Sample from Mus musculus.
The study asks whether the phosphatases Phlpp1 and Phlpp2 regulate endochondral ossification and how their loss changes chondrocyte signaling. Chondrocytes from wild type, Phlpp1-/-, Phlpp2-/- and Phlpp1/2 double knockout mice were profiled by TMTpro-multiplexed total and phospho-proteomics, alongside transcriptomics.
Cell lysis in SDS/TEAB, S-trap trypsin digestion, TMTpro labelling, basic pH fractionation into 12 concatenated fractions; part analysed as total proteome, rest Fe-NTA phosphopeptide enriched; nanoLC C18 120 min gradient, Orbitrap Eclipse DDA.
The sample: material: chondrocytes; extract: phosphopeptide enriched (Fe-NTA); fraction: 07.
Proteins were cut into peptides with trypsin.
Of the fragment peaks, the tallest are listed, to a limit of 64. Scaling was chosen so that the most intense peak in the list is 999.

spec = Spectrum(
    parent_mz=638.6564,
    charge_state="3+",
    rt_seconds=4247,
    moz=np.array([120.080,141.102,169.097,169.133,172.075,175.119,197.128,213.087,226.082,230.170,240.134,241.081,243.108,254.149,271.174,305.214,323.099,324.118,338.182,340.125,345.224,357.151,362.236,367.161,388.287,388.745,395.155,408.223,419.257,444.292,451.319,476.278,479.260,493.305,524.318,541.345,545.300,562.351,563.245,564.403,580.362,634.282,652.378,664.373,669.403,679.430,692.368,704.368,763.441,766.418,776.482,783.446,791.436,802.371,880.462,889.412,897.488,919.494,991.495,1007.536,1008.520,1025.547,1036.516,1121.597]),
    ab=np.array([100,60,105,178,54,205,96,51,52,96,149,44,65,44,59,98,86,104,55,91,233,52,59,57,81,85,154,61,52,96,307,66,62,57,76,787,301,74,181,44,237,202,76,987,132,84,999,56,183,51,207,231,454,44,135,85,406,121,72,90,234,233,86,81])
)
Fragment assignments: 120.08 F immonium, 169.13 internal PV-CO, 175.12 y1, 197.13 internal PV, 243.11 internal QN, 254.15 internal PVG, 271.17 y5^2, 305.21 intact tag, 345.22 y3, 357.15 internal QNN, 362.24 b1, 419.26 b2, 444.29 y4, 476.28 b3, 524.32 y5-NH3, 541.35 y5, 545.30 b4-H3PO4, 652.38 y6-NH3, 669.40 y6, 692.37 b5-H3PO4, 766.42 y7-NH3, 783.45 y7, 791.44 b6-H3PO4, 880.46 y8-NH3, 889.41 b6, 897.49 y8, 919.49 b7-H3PO4, 1008.52 y9-NH3, 1025.55 y9
Likeliest peptide: [TMTpro]-GGGS[Phospho]FVQNNQPVGLR, probability 99%
Calculated mass: 1912.9481 Da; Error: -0.4 ppm; Intensity explained: 56%; Bonds covered: 11 of 14; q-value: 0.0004; Source protein: Kinesin-1 heavy chain (Kif5b, Q61768); Protein's organism: Mus musculus; Residues the ladder does not order: S4-V6, G13-L14